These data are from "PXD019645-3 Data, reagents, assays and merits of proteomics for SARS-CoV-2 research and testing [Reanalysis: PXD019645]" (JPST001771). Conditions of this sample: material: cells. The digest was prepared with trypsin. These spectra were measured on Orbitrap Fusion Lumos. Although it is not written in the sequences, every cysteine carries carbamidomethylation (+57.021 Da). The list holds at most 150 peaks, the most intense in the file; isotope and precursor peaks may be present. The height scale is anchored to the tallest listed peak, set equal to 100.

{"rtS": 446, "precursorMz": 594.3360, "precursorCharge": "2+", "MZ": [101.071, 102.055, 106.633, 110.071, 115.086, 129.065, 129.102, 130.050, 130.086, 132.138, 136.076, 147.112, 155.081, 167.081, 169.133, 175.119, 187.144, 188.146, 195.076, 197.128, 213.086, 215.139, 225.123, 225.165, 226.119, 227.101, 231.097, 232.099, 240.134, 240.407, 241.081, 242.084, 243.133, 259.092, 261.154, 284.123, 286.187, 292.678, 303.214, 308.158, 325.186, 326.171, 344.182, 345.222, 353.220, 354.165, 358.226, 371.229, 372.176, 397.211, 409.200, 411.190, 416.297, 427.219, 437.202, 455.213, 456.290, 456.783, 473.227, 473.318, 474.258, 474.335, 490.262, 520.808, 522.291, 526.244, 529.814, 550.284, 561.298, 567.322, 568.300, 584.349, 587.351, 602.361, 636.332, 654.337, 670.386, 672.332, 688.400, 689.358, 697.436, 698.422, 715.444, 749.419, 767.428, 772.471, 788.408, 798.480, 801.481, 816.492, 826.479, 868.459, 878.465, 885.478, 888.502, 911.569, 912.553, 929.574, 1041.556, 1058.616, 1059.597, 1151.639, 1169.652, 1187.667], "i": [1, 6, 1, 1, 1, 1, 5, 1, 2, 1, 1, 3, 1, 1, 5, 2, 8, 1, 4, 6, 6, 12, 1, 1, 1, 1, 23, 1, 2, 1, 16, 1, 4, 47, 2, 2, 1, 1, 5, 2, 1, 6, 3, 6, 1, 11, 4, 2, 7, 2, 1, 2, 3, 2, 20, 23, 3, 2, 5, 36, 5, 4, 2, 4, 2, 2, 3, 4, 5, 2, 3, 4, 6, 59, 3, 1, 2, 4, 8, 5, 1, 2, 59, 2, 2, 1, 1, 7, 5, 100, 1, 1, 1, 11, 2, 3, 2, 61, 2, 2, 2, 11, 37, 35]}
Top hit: EEITILDAKR
Confidence: 50%
Competing matches: EEITLLDAKR 50%
Mass alone cannot separate the I and L versions.
Measured neutral mass: 1186.657 Da
Assigned peaks for the leading candidate: {"102.055": "a(1)", "175.119": "y(1)", "187.144": "int IT-CO", "188.146": "int IT-CO isotope", "197.128": "int IT-H2O", "215.139": "int IT", "225.123": "int EI-H2O", "231.097": "a(2)", "232.099": "a(2) isotope", "241.081": "b(2)-H2O", "242.084": "b(2)-H2O isotope", "243.133": "int EI", "259.092": "b(2)", "286.187": "y(2)-NH3", "292.678": "y(5)-H2O^2", "303.214": "y(2)", "344.182": "a(3)", "354.165": "b(3)-H2O", "358.226": "y(6)^2", "372.176": "b(3)", "455.213": "b(4)-H2O", "456.290": "y(8)-H2O^2", "473.227": "b(4)", "520.808": "y(9)-H2O^2", "529.814": "y(9)^2", "568.300": "b(5)-H2O", "584.349": "y(5)-H2O", "602.361": "y(5)", "697.436": "y(6)-H2O", "698.422": "y(6)-NH3", "715.444": "y(6)", "798.480": "y(7)-H2O", "816.492": "y(7)", "911.569": "y(8)-H2O", "912.553": "y(8)-NH3", "929.574": "y(8)", "1058.616": "y(9)", "1187.667": "p"}